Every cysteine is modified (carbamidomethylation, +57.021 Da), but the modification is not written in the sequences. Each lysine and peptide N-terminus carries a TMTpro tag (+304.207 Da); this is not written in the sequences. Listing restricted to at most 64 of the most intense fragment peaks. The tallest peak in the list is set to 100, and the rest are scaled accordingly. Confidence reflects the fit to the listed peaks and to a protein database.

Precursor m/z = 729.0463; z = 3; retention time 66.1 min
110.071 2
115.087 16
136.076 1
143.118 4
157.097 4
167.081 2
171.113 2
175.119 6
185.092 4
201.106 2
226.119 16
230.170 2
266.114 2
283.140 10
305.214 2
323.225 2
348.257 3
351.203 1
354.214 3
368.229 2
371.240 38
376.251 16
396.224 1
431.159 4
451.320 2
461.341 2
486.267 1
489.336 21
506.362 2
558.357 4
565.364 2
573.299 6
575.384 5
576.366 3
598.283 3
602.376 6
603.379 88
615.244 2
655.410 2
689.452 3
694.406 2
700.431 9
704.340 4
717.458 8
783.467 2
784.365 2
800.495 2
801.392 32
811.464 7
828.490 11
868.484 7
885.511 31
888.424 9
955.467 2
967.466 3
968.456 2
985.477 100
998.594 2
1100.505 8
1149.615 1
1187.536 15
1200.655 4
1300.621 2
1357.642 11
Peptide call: AINPQGLSDPSPMSDPVR
Confidence: firm
Modifications: only the fixed ones
Molecular formula: C87[13C]7H154N24[15N]2O31S
Calculated monoisotopic mass: 2184.1170 Da
Error: +0.1 ppm
Protein match: Roundabout guidance receptor 2 (Robo2, A0ABK0LCL0)
Position in protein: 597-614
Species: Rattus norvegicus
Labelled peaks:
143.12,int GL-CO
157.10,int PS-CO
167.08,int PS-H2O
171.11,int GL
175.12,y1
185.09,int PS
226.12,int PQ
283.14,int PQG
305.21,whole tag
348.26,a1
354.21,y3-NH3
371.24,y3
376.25,b1
396.22,int PQGL
431.16,int PMSD
461.34,a2
486.27,y4
489.34,b2
573.30,y5
575.38,a3
598.28,int PQGLSD
603.38,b3
615.24,int PSPMSD
700.43,b4
704.34,y6
784.37,y7-NH3
800.50,a5
801.39,y7
811.46,b5-NH3
828.49,b5
868.48,b6-NH3
885.51,b6
888.42,y8
967.47,y9-H2O
968.46,y9-NH3
985.48,y9
998.59,b7
1100.51,y10
1187.54,y11
1200.66,b9
1300.62,y12
1357.64,y13

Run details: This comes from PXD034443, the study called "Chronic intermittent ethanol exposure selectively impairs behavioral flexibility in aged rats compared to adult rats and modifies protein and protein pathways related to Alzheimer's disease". The analysed material came from Rattus norvegicus. Experimental condition: material: hippocampus; time: young adult (8 weeks old at start); tmt mix: ethanol gavage and water gavage rats; fraction: 21. The enzyme used for digestion was trypsin. The measurements were made on Q Exactive HF.